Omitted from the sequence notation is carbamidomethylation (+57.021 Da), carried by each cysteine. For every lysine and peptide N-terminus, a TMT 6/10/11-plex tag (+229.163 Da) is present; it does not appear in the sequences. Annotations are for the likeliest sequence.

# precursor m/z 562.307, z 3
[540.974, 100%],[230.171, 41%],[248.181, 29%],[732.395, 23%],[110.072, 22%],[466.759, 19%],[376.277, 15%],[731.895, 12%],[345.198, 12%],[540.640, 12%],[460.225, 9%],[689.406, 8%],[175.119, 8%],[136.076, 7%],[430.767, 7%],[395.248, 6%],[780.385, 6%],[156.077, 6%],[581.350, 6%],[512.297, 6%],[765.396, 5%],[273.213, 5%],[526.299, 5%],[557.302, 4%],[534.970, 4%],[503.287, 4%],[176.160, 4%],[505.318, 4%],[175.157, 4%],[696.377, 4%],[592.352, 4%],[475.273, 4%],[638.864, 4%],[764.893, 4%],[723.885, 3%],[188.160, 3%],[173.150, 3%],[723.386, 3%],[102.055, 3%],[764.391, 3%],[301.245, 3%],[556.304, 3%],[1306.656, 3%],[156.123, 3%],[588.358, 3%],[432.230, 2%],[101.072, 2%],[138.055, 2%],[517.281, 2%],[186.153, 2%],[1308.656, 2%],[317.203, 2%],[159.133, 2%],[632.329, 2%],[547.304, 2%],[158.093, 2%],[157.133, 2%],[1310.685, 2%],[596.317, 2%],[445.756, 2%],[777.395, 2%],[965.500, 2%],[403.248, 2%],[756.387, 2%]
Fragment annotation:
| m/z | ion |
|---|---|
| 540.974 | precursor-CH4SO+++ |
| 230.171 | whole tag |
| 466.759 | b4++ |
| 376.277 | y1 |
| 345.198 | b1 |
| 460.225 | b2 |
| 689.406 | y4-CH4SO |
| 505.318 | y2 |
| 102.055 | E immonium |
| 556.304 | precursor-H2O+++ |
| 588.358 | y3-CH4SO |
| 432.230 | a2 |
| 517.281 | b5++ |
| 317.203 | a1 |
Rank 1: DDKDTM[Oxidation]EK, 90%
Mods: oxidation on M6; Share of listed intensity explained: 46%; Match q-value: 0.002; Observed mass: 1683.899 Da

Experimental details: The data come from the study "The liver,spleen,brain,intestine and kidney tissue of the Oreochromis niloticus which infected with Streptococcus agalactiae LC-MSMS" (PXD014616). The origin of the sample is Oreochromis niloticus niloticus. The sample: fraction: 5. Proteins were cut into peptides with trypsin. MS instrument: Q Exactive | fragmentation: HCD.